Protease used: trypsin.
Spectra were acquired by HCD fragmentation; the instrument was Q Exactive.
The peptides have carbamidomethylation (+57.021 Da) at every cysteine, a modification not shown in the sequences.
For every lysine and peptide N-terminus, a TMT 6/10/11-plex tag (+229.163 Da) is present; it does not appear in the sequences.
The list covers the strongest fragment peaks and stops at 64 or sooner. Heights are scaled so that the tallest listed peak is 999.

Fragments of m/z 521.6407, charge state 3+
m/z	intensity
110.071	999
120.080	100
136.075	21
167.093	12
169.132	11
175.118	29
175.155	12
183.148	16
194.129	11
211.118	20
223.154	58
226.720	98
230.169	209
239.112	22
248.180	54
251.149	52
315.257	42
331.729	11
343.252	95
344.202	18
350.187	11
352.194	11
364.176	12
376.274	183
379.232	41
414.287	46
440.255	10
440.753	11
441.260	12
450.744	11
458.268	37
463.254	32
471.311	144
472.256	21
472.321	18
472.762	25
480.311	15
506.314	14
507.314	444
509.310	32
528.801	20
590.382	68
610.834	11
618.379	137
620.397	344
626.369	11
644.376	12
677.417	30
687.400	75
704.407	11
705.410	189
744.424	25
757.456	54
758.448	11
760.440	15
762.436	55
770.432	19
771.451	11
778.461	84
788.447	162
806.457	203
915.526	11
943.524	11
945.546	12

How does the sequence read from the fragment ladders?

Precursor: m/z 521.6407; charge: 3+; neutral mass: 1561.900 Da.

Reading the y ions from the C-terminus, with water plus a proton (19.018) as the start:
y1 376.274: +357.256 = K(+229.16)
y2 507.314: +131.040 = M
y3 620.397: +113.083 = L/I
y4 757.456: +137.059 = H
Gap between the last y ion and the whole peptide (MH+): 805.45 = a gap, left open

From the N-terminus, the b series, with one proton (1.007) as its origin:
b1 343.252: +342.245 = L/I with the terminal +229.16
b2 414.287: +71.035 = A
b3 471.311: +57.024 = G
b4 618.379: +147.068 = F
b5 705.410: +87.031 = S
b6 806.457: +101.047 = T
b7 943.524: +137.067 = H
Final b -> MH+ less water: 601.37 = a gap, left open

The matching peptide is IAGFSTHLMK; 1561.906 Da is its calculated mass. These steps cannot tell L from I.

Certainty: high, 99%
Fragment assignments:
110.071 immonium H
120.080 immonium F
211.118 int TH-CO
223.154 int HL-CO
230.169 tag ion
239.112 int TH
251.149 int HL
315.257 a1
343.252 b1
352.194 int THL
376.274 y1
379.232 y4(2+)
414.287 b2
463.254 b7-H2O(2+)
471.311 b3
472.321 b3+i
507.314 y2
528.801 b8(2+)
590.382 a4
610.834 y9(2+)
618.379 b4
620.397 y3
677.417 a5
687.400 b5-H2O
705.410 b5
757.456 y4
758.448 y4+i
778.461 a6
788.447 b6-H2O
806.457 b6
915.526 a7
943.524 b7